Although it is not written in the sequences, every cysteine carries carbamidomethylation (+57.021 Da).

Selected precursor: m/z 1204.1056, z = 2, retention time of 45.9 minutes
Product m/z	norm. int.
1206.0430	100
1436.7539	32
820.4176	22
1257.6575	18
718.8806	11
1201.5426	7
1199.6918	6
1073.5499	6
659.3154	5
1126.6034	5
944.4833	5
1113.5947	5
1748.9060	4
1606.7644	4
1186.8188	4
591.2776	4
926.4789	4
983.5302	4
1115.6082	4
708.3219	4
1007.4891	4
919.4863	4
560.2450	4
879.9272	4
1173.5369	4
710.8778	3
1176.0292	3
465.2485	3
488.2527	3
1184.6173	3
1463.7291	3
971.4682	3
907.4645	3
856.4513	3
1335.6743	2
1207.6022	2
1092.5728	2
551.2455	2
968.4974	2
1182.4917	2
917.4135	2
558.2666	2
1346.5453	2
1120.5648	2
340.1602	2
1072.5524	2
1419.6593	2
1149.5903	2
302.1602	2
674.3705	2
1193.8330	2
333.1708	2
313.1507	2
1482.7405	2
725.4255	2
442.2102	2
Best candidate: (-17.03)-QPVHDVPAVYFVQPTESNLQR - high
Mods: cyclisation to pyroglutamate on the N-terminus | Calculated mass: 2406.1968 Da | Intensity explained: 9% | Observed mass: 2406.197 Da
Peak annotations:
- 560.2450: b5
- 659.3154: b6
- 926.4789: b9
- 944.4833: y8
- 1072.5524: y9
- 1335.6743: b12
- 1463.7291: b13
- 1748.9060: y15

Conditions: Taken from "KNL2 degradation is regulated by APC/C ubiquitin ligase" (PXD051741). Source species: Arabidopsis thaliana. Proteolysis: trypsin. Measured on maXis.